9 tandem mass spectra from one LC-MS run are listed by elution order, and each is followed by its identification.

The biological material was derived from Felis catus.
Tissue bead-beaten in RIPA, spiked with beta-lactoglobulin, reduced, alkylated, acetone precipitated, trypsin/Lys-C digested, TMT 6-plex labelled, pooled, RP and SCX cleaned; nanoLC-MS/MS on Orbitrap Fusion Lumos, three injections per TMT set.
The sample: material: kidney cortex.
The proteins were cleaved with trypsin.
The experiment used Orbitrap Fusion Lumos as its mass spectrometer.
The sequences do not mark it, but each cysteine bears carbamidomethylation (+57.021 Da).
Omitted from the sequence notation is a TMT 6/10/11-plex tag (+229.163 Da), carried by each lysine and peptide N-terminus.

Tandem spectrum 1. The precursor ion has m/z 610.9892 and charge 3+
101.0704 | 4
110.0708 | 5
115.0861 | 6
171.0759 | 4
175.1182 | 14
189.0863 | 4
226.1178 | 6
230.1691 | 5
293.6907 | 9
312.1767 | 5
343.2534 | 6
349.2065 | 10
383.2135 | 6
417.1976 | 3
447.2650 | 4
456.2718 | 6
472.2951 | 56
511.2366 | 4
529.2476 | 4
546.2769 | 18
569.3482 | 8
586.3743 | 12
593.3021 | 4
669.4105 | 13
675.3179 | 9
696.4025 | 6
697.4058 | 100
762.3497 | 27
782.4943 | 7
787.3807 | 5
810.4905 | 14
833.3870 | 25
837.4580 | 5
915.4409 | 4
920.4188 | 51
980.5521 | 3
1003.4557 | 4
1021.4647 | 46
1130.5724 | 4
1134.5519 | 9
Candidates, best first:
#1 LEPQITSASEYAHR, probability 99%
Molecular formula: C77[13C]4H128N21[15N]O26
Fragment annotation:
697.4058	b4
472.2951	b2
920.4188	y8
1021.4647	y9
762.3497	y6
833.3870	y7
546.2769	y4
810.4905	b5
175.1182	y1
669.4105	a4
675.3179	y5
1134.5519	y10
569.3482	b3
782.4943	a5
226.1178	int(PQ)
343.2534	b1
383.2135	y3
110.0708	imm H
230.1691	cleaved tag
312.1767	y2
101.0704	imm Q
171.0759	int(TS-H2O)
511.2366	y9²⁺
1003.4557	y9-H2O
529.2476	y4-NH3
189.0863	int(TS)
417.1976	y7²⁺
980.5521	b7-H2O

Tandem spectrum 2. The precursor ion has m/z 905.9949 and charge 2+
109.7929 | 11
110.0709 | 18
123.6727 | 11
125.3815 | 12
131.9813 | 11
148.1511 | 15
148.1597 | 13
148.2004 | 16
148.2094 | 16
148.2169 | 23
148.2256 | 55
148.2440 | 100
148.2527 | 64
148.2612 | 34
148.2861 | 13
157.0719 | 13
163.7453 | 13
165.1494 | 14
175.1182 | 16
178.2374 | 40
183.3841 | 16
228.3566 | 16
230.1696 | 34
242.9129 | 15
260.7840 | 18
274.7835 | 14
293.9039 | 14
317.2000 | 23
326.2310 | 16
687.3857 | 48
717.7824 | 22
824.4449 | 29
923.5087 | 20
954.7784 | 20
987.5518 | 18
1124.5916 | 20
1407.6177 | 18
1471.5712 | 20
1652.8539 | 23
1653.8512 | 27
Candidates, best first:
#1 SLGAEHVLTEEQLR, probability 90%
Molecular formula: C75[13C]4H132N21[15N]O26
Fragment annotation:
687.3857	b5
230.1696	cleaved tag
824.4449	b6
317.2000	b1
1124.5916	y9
923.5087	b7
987.5518	y8
110.0709	imm H
175.1182	y1

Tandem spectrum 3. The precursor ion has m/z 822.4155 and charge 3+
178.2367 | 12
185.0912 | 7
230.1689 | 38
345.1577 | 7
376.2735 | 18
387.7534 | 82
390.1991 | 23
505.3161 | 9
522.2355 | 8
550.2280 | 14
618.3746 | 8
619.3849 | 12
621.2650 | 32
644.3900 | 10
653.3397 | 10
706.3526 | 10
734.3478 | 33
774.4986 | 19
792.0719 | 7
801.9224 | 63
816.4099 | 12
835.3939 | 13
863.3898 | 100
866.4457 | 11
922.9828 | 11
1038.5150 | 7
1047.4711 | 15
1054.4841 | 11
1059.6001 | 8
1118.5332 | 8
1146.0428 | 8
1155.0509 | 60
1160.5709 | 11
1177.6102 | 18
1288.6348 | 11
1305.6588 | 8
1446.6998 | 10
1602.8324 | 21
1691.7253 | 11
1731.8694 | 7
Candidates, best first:
#1 CCALEPSLQGACDIREK, probability 99%
Molecular formula: C96[13C]8H175N27[15N]2O33S3
Fragment annotation:
863.3898	b5
387.7534	y4²⁺
801.9224	y12²⁺
230.1689	cleaved tag
734.3478	b4
621.2650	b3
390.1991	b1
1602.8324	y12
774.4986	y4
376.2735	y1
1177.6102	y8
1047.4711	b7
550.2280	b2
835.3939	a5
816.4099	precursor-H2O³⁺
866.4457	y13²⁺
922.9828	y14²⁺
1691.7253	b13
644.3900	y3-NH3
706.3526	a4
653.3397	y9²⁺
505.3161	y2
1305.6588	y9
522.2355	a2
1731.8694	y13
1038.5150	y16²⁺
345.1577	int(CAL)
185.0912	int(PS)

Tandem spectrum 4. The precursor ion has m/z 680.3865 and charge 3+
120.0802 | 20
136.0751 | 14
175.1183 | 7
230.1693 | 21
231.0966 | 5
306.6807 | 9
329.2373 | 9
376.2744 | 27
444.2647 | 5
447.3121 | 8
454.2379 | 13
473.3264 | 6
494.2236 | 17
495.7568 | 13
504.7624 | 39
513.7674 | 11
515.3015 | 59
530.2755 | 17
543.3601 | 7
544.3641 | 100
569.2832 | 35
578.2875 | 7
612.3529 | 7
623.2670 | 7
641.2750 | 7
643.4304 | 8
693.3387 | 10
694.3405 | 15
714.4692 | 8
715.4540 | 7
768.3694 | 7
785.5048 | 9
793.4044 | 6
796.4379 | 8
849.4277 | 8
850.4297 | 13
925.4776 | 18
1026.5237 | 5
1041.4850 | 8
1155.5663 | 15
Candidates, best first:
#1 DVAPPSETEVAAVPAK, probability 99%
Molecular formula: C85[13C]8H153N19[15N]2O29
Fragment annotation:
544.3641	y3
515.3015	b3
376.2744	y1
230.1693	cleaved tag
925.4776	b7
1155.5663	b9
785.5048	y6
447.3121	y2
643.4304	y4
714.4692	y5
796.4379	b6
612.3529	b4
641.2750	int(PPSETE)
1026.5237	b8
231.0966	int(ET)
444.2647	b2

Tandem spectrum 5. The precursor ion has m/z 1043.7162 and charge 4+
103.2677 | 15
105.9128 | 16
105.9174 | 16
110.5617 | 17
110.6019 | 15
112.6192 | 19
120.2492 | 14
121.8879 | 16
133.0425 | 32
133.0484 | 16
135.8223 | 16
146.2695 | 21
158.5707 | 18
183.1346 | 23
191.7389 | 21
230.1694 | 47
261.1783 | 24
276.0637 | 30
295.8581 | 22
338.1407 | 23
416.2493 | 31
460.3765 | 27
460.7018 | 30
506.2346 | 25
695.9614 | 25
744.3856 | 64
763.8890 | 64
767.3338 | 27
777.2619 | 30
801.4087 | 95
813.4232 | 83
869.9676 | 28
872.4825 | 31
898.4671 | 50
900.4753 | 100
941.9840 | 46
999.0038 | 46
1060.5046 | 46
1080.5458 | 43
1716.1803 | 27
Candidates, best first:
#1 WVNDGVCDCCDGTDEYNSGIVCENTCKEK, probability 90%
Molecular formula: C162[13C]12H270N43[15N]3O62S5
Fragment annotation:
900.4753	b6
801.4087	b5
813.4232	y9²⁺
744.3856	b4
763.8890	y8²⁺
898.4671	y11²⁺
230.1694	cleaved tag
1060.5046	b7
999.0038	y13²⁺
941.9840	y12²⁺
1080.5458	y14²⁺
133.0425	imm C(cam)
872.4825	a6
416.2493	b1
276.0637	int(CD)
869.9676	y10²⁺

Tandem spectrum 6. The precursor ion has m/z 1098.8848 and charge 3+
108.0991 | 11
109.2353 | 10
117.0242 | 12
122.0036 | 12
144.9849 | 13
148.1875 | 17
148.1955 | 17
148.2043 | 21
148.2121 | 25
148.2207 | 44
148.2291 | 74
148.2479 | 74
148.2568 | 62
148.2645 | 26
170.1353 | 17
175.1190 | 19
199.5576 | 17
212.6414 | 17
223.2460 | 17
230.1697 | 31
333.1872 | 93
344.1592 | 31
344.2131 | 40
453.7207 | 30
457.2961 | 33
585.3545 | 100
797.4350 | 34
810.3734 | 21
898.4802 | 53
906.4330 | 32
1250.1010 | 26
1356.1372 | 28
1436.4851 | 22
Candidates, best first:
#1 NLQPDTPYTVTVVPVYAEGDGGRTSDTGR, probability 90%
Molecular formula: C139[13C]4H225N38[15N]O50
Fragment annotation:
585.3545	b3
333.1872	y3
898.4802	b6
344.2131	b1
797.4350	b5
457.2961	b2
906.4330	y9
230.1697	cleaved tag
453.7207	y9²⁺
810.3734	y16-H2O²⁺
175.1190	y1

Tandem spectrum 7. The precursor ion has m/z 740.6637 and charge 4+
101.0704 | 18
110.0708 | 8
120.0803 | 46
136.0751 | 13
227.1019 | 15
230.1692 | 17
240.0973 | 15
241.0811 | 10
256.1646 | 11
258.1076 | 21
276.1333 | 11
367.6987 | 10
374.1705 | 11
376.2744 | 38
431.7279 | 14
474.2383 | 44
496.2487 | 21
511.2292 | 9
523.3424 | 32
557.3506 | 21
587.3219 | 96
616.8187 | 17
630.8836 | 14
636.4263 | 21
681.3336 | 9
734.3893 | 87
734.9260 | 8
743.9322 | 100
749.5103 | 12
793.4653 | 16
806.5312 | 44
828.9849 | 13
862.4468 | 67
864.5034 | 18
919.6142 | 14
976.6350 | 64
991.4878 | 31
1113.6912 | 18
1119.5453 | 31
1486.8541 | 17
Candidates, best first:
#1 EDIFQEQLAAVPEFHGLGLLFK, probability 99%
Molecular formula: C134[13C]8H217N29[15N]2O37
Fragment annotation:
743.9322	y11²⁺
587.3219	b3
734.3893	b4
862.4468	b5
976.6350	y7
120.0803	imm F
806.5312	y5
474.2383	b2
376.2744	y1
523.3424	y2
991.4878	b6
1119.5453	b7
557.3506	y8²⁺
636.4263	y3
258.1076	int(QE)
1113.6912	y8
864.5034	y14²⁺
101.0704	imm Q
1486.8541	y11
230.1692	cleaved tag
793.4653	y12²⁺
227.1019	int(PE)
240.0973	int(QE-H2O)
919.6142	y6
630.8836	y9²⁺
828.9849	y13²⁺
749.5103	y4
256.1646	int(LAA)
374.1705	int(PEF)
276.1333	int(FQ)
511.2292	int(PEFH)
681.3336	int(PEFHGL)
110.0708	imm H
734.9260	y11-H2O²⁺

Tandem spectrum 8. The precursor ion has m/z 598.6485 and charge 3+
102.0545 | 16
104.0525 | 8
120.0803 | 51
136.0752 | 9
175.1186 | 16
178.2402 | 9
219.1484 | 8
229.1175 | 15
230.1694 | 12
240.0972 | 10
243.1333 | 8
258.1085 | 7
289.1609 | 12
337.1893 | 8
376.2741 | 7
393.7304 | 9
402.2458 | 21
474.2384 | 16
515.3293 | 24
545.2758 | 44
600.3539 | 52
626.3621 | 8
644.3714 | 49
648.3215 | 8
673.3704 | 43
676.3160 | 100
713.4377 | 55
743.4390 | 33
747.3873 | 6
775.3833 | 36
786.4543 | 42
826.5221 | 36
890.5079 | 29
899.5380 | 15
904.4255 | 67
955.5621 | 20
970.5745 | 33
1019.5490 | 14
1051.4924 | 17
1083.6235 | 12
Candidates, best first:
#1 EDAMVEFVELLNR, probability 99%
Molecular formula: C76[13C]4H129N18[15N]O25S
Fragment annotation:
676.3160	b4
904.4255	b6
120.0803	imm F
644.3714	y5
545.2758	b3
775.3833	b5
743.4390	y6
890.5079	y7
515.3293	y4
402.2458	y3
1051.4924	b7
175.1186	y1
102.0545	imm E
474.2384	b2
229.1175	int(VE)
1019.5490	y8
230.1694	cleaved tag
289.1609	y2
626.3621	y5-H2O
243.1333	int(EL)
648.3215	a4
104.0525	imm M
747.3873	a5

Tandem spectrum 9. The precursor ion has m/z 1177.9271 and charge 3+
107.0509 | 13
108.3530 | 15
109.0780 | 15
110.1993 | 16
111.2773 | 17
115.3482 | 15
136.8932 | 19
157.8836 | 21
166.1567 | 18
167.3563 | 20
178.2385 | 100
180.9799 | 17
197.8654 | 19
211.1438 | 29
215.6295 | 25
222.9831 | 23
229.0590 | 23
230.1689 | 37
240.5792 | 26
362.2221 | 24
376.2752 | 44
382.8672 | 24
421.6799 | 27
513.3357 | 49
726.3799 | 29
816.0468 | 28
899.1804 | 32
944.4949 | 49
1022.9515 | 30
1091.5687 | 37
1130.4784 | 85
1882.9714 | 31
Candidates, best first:
#1 WFYCEDLGTQLAPIIQEFFSSEQHK, probability 90%
Molecular formula: C158[13C]8H241N35[15N]2O46S
Fragment annotation:
1130.4784	b6
944.4949	y6
513.3357	y2
376.2752	y1
230.1689	cleaved tag
1091.5687	y7
726.3799	b3